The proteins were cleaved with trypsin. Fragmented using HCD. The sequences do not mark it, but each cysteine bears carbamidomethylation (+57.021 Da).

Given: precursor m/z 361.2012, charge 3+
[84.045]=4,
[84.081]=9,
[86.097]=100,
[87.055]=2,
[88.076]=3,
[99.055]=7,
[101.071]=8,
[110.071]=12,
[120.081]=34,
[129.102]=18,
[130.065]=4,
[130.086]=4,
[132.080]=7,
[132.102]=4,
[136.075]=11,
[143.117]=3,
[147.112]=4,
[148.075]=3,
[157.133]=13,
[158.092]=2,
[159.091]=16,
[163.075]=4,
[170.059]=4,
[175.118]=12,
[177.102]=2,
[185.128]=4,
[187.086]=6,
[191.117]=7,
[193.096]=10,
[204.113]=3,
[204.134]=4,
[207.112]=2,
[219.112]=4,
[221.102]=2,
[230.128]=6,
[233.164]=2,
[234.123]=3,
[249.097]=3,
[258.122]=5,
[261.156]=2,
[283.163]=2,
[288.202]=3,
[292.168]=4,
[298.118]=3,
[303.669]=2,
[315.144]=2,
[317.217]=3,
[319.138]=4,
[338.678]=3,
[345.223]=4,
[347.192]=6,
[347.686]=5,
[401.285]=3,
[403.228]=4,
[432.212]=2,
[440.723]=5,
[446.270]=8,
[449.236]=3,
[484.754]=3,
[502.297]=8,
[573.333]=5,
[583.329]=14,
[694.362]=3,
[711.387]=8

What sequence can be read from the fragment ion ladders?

Neutral mass 1080.582 Da (precursor m/z 361.2012, 3+).

y-ion ladder, read starting at the C-terminus, from H2O plus a proton (19.018):
y1 175.118: +156.100 = R
y2 288.202: +113.084 = L/I
y3 345.223: +57.021 = G
y4 446.270: +101.047 = T
y5 583.329: +137.059 = H
y6 711.387: +128.058 = Q
From the last y ion to the whole peptide (MH+): 370.20 = a stretch of undetermined residues

Partial sequence: [370.20 Da]QHTGLR. Mass does not tell L from I, so L stands for either.

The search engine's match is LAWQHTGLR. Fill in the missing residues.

LAW accounts for the 370.20 gap (calc. 370.200).
Its calculated mass is 1080.583 Da, and the precursor gives 1080.582.

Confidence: confident, 99%
Peaks accounted for: imm(Q-NH3) = 84.045, imm(L/I) = 86.097, imm(Q) = 101.071, imm(H) = 110.071, a(2) = 157.133, y(1)-NH3 = 158.092, imm(W) = 159.091, y(1) = 175.118, b(2) = 185.128, internal AW-CO = 230.128, internal AW = 258.122, y(5)-H2O²⁺ = 283.163, y(2) = 288.202, y(5)²⁺ = 292.168, internal WQ = 315.144, y(3) = 345.223, y(6)-H2O²⁺ = 347.192, y(6)-NH3²⁺ = 347.686, y(7)-NH3²⁺ = 440.723, y(4) = 446.270, y(7)²⁺ = 449.236, y(8)²⁺ = 484.754, y(5) = 583.329, y(6)-NH3 = 694.362, y(6) = 711.387